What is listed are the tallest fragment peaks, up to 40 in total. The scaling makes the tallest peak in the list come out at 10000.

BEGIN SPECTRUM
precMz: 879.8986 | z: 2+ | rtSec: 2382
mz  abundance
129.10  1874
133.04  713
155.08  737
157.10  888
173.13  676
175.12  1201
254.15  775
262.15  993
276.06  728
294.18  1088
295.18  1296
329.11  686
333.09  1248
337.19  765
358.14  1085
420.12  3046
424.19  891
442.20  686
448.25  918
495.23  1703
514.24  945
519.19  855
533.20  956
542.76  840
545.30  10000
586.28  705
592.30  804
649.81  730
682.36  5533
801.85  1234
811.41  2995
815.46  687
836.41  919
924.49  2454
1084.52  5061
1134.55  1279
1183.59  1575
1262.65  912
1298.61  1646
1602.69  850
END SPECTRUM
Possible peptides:
1) (carb)-LSGC(cam)DVC(cam)LEHPSVSR	almost certain
Modified residues: carbamylation on the N-terminus, carbamidomethylation on C4 and carbamidomethylation on C7 | Elemental formula: C70H115N23O26S2 | Theoretical neutral mass: 1757.7825 Da | Mass error: +0.1 ppm | Intensity explained: 72% | Bonds covered: 11 of 14 | Neutral mass: 1757.783 Da
Ion assignments:
a1 129.10
imm. C(cam) 133.04
b1 157.10
y1 175.12
y2 262.15
internal C(cam)D 276.06
internal GC(cam)D 333.09
internal SGC(cam)D 420.12
y4 448.25
y9++ 542.76
y5 545.30
y10++ 592.30
y11++ 649.81
y6 682.36
y14++ 801.85
y7 811.41
y8 924.49
y9 1084.52
y10 1183.59
y11 1298.61
y14 1602.69

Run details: Species sampled: Homo sapiens. Recorded for this sample: clinical group: histologically normal; time: adult; material: monocytes; extract: basic reversed-phase peptide fractionation; method: basic reversed-phase fractionation, LTQ Orbitrap Elite; fraction: 17. The peptides come from proteins digested with trypsin. For these spectra the fragmentation method was HCD.